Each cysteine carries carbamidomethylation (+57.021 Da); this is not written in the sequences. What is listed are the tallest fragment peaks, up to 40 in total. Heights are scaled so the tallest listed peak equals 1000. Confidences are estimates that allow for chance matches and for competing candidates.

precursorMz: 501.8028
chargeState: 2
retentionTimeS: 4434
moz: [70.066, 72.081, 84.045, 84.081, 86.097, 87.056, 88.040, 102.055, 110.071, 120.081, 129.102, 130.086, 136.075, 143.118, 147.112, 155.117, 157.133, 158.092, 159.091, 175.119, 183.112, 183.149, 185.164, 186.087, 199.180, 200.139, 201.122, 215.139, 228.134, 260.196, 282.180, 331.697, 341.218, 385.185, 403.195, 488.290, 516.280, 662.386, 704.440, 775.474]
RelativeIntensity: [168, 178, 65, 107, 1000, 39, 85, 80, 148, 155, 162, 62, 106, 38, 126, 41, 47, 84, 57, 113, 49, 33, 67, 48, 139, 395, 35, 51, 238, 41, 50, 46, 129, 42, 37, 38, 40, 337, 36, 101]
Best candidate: NLLPGFTLK (prob. 99%)
Modifications: none; Elemental formula: C48H79N11O12; Share of listed intensity explained: 67%; Bonds covered: 4 of 8; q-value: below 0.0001; Neutral mass: 1001.591 Da
What each peak is:
ion	m/z
imm. L/I	86.097
a2	200.139
y6	662.386
b2	228.134
imm. P	70.066
y1-H2O	129.102
imm. F	120.081
b3	341.218
y1	147.112
imm. K-NH3	84.081
y7	775.474
y1-NH3	130.086
internal TL	215.139
y6^2	331.697
y2	260.196
internal PGFTL	516.280
a1	87.056
internal PGFT	403.195

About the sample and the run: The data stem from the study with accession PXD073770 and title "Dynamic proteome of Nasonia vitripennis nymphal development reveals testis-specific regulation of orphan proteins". The sample material stems from Nasonia vitripennis. The proteins underwent trypsin digestion. The instrument was Q Exactive HF.